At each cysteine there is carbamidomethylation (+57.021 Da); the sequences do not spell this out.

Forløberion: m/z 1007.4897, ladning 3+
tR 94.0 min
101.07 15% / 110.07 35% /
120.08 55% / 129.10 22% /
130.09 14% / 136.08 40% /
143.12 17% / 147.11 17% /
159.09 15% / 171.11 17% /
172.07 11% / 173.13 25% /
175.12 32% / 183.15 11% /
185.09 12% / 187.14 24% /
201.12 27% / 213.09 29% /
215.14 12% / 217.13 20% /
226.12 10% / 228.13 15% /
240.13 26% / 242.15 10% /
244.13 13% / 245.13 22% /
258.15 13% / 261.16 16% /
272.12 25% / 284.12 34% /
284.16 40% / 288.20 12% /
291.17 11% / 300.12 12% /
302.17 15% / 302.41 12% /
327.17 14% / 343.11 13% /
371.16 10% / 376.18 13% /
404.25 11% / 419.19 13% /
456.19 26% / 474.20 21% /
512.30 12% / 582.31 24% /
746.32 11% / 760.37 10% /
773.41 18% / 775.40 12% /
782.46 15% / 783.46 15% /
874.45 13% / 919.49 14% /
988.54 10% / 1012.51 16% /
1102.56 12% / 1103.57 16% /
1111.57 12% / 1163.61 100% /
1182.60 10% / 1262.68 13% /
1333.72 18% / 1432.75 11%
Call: ISPDAWEFCQK(gg)LSELDLTFNHLSR
ID confidence: high, 90%
Alternatives: -
Precursor error: -0.8 ppm; Intensity explained: 29%; Taxon: Homo sapiens; Observed mass: 3019.447 Da; Order not fixed by the main ion series: I1-S2, P3-L15, D16-L17, F19-N20, H21-S23
Fragment ions: 120.08 (immonium F); 110.07 (immonium H); 284.12 (int(PDA)); 175.12 (y1); 201.12 (b2); 173.13 (a2); 245.13 (y2-NH3); 773.41 (y6); 101.07 (immonium Q); 159.09 (immonium W); 874.45 (y7); 300.12 (int(SPD)); 512.30 (y4); 1102.56 (y9); 746.32 (int(PDAWEF)); 371.16 (int(SPDA))

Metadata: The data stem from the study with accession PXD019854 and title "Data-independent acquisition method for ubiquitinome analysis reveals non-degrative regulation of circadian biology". The sample under study is from Homo sapiens. Recorded for this sample: strain: U2OS; material: cells; treatment: MG132 (proteasome inhibitor); dose: 10 µM; time: 4 h; medium: DMEM with 10% fetal bovine serum; extract: diGly (K-ε-GG) antibody enrichment; fraction: pool P2. Proteolytic enzyme: trypsin. Precursors were fragmented using HCD; instrument: Q Exactive.